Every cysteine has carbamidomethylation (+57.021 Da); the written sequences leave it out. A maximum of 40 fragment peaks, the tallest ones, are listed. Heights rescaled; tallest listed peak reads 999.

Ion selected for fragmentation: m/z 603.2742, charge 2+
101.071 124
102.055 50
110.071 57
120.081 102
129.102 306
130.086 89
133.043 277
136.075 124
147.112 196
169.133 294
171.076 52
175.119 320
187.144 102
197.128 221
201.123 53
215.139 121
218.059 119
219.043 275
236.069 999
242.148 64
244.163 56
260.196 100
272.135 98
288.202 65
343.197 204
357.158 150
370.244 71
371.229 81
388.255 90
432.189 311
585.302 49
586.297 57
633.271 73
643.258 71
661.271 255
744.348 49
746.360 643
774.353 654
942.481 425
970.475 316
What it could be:
1. RQECSIPVCG (likely, 70%)
Precursor neutral mass: 1204.534 Da
Ions assigned: imm Q (101.07), imm E (102.06), imm C(cam) (133.04), y2-H2O (218.06), y2 (236.07), internal-PVC (357.16), y4 (432.19), b5-H2O (643.26), b5 (661.27), a6 (746.36), b6 (774.35), a8 (942.48), b8 (970.48)

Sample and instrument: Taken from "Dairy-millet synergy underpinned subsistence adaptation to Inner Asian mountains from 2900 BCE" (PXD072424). The material is from Homo sapiens. Dental calculus (5–10 mg) demineralized in 0.5 M EDTA, lysed in SDS/DTT buffer, FASP with urea washes, iodoacetamide alkylation, overnight trypsin digestion, C18 StageTip cleanup; label-free LC-MS/MS on a Q Exactive HF-X. Sample details: material: dental calculus; extract: EDTA demineralization, FASP tryptic digest. Digested with trypsin.